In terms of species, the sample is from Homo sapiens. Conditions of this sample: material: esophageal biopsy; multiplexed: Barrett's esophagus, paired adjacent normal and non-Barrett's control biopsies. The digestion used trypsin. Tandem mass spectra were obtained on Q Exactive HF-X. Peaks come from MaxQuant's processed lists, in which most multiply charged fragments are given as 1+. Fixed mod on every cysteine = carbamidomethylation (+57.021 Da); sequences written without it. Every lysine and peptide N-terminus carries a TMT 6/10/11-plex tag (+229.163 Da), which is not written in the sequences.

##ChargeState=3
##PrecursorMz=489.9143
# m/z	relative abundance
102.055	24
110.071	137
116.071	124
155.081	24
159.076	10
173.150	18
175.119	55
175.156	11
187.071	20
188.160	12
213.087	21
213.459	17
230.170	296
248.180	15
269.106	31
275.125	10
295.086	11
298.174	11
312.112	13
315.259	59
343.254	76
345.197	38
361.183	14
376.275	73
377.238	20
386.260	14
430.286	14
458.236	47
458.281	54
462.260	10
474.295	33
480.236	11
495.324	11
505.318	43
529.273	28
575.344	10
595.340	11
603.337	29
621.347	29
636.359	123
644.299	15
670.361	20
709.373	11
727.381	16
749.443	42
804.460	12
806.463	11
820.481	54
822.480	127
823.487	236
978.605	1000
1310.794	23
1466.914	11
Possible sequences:
* DLPDGPDAPADR - 90%
Elemental formula: C59[13C]4H99N16[15N]O23 | Error: +0.4 ppm | Bond coverage: 9 of 11 | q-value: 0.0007 | Source protein: Synaptosomal-associated protein 29 (SNAP29, O95721) | Taxon: Homo sapiens | Neutral mass: 1466.721 Da
Peak labels: 175.119: y1, 230.170: tag ion, 345.197: b1, 361.183: y3, 430.286: a2, 458.236: y4, 458.281: b2, 529.273: y5, 644.299: y6, 670.361: b4, 709.373: b5-H2O, 727.381: b5